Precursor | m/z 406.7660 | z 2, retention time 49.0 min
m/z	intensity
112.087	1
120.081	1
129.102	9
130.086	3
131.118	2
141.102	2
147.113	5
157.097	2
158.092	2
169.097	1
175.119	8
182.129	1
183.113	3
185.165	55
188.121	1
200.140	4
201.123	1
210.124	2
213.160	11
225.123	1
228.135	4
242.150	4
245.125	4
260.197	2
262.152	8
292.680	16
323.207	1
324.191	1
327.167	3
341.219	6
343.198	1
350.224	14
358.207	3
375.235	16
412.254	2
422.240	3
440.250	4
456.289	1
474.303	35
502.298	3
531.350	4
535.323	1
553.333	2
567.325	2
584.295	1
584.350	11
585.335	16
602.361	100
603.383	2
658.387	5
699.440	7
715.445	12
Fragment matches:
129.102 → y1-18
130.086 → y1-17
147.113 → y1
260.197 → y2
341.219 → y7-18^2+
350.224 → y7^2+
412.254 → a5
422.240 → b5-18
440.250 → b5
531.350 → y5
535.323 → b6-18
553.333 → b6
699.440 → y7
Possible sequences:
1. IPAGTIIK, 90%
Formula: C38H69N9O10; Calculated mass: 811.5167 Da; Error: +0.9 ppm; Protein match: GTPase Obg (obgE, A0A857DEL4); Position in protein: 89-96; Protein's organism: Dehalobacter restrictus; Order not fixed by the main ion series: P2-A3, G4-T5

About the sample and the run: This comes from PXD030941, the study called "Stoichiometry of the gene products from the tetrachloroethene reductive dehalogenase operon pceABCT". Species: Dehalobacter restrictus. The proteins were cleaved with trypsin. Fragmentation by HCD; spectra measured on Orbitrap Exploris 480.